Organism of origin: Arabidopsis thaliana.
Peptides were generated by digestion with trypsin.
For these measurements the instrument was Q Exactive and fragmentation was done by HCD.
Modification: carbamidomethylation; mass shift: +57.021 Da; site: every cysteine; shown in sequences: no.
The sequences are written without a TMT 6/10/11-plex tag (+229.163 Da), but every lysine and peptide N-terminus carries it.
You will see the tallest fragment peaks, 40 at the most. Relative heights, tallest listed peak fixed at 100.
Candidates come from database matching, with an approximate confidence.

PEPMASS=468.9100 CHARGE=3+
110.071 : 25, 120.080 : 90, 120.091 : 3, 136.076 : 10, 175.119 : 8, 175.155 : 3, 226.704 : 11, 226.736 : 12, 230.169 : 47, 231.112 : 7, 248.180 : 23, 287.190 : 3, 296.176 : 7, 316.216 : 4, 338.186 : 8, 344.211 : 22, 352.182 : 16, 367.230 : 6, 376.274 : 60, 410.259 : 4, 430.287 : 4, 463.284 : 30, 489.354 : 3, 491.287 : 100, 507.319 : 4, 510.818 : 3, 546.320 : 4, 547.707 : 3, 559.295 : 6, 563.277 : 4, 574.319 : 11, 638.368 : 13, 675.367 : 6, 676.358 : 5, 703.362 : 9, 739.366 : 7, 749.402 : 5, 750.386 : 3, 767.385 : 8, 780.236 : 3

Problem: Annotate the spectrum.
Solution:
376.274 y1
638.368 y3
287.190 b1
344.211 b2
749.402 y4-H2O
750.386 y4-NH3
574.319 b4-CH4SO
703.362 b5-CH4SO
316.216 a2
463.284 a3
120.080 immonium F
230.169 cleaved tag

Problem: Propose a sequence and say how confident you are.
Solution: GGFM[+15.9949]EFDK
ID confidence: 99%